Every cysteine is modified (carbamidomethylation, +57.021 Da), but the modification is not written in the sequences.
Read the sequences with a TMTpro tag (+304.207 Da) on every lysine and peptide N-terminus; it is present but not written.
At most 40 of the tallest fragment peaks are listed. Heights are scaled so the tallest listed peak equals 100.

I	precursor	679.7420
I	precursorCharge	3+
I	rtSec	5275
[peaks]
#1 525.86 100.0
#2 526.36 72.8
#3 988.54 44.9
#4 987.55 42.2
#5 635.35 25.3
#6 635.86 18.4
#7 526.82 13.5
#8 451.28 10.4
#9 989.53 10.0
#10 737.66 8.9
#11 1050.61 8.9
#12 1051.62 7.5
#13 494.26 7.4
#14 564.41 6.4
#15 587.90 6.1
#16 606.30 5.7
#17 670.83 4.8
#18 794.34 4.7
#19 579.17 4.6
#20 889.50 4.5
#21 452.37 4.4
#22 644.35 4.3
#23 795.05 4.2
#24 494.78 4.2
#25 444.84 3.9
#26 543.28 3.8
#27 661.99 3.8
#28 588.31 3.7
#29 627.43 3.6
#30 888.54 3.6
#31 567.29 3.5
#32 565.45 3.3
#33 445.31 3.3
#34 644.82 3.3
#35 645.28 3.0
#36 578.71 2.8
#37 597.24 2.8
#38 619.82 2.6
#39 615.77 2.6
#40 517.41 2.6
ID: ILVEEVPPEYIK
Probability correct: 90%
Also possible: none in contention
Formula: C84[13C]14H159N15[15N]4O26
Mass error: -0.6 ppm
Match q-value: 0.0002
Protein's organism: Streptomyces formicae
Matched peaks:
mz,ion
451.28,y1
564.41,y2
1050.61,y6
525.86,y6++
888.54,b5
987.55,b6
494.26,b6++
737.66,b10++
452.37,y1 M+1
1051.62,y6 M+1

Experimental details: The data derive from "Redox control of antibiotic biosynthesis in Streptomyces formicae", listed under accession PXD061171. Organism: Streptomyces formicae. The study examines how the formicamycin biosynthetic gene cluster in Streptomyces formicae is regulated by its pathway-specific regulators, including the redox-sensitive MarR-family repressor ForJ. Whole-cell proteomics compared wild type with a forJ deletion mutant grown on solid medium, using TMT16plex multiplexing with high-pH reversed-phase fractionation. Conditions of this sample: material: whole-cell biomass; medium: SFM agar; time: 5 days growth. Proteins were subjected to digestion with trypsin. Run on Orbitrap Eclipse, fragmented with CID. The fragment scans are low resolution (about ±0.5 m/z).